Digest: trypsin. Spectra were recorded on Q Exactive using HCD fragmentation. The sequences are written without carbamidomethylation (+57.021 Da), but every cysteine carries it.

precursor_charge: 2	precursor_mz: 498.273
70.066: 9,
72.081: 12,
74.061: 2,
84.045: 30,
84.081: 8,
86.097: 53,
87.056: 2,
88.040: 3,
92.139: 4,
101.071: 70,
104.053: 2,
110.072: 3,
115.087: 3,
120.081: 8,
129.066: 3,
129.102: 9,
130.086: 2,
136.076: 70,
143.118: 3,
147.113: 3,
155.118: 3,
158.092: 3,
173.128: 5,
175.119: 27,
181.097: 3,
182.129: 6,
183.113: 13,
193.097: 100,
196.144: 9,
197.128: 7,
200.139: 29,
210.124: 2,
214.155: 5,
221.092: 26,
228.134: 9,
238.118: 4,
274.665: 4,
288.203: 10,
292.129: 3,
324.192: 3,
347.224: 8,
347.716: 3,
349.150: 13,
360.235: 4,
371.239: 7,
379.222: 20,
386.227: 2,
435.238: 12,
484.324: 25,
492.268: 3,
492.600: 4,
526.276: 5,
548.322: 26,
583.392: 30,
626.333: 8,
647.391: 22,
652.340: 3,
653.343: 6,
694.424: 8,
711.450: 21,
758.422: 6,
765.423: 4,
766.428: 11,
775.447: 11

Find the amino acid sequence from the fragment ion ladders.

The precursor at m/z 498.273, charge 2+, has a neutral mass of 994.531 Da.

Series: y; read from: C-terminus; start: water plus a proton (19.018):
y1 175.119: +156.101 = R
y2 288.203: +113.084 = L/I
y3 435.238: +147.035 = M(+15.99)
y4 548.322: +113.084 = L/I
y5 647.391: +99.069 = V
y6 775.447: +128.056 = Q
Interval from the last y ion to the full peptide (MH+): 220.09 = a gap consistent with G + Y

The b series goes from the N-terminus, and its starting value is a proton (1.007):
b2 221.092: +220.085 = a gap consistent with G + Y
b3 349.150: +128.058 = Q

Partial sequence: [220.085 Da]QVLM(ox)LR. Any L could be I.

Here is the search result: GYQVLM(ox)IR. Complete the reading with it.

220.085: GY, 220.085 by calculation
Total: 994.527 Da calculated, 994.531 Da from the precursor.

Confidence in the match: high
Peak assignments: 72.081 imm V, 84.045 imm Q-NH3, 86.097 imm L/I, 101.071 imm Q, 104.053 imm M, 136.076 imm Y, 158.092 y1-NH3, 175.119 y1, 193.097 a2, 200.139 internal-QV-CO, 221.092 b2, 228.134 internal-QV, 274.665 y4++, 288.203 y2, 292.129 internal-YQ, 349.150 b3, 371.239 y3-CH4SO, 435.238 y3, 484.324 y4-CH4SO, 548.322 y4, 583.392 y5-CH4SO, 647.391 y5, 711.450 y6-CH4SO, 758.422 y6-NH3, 775.447 y6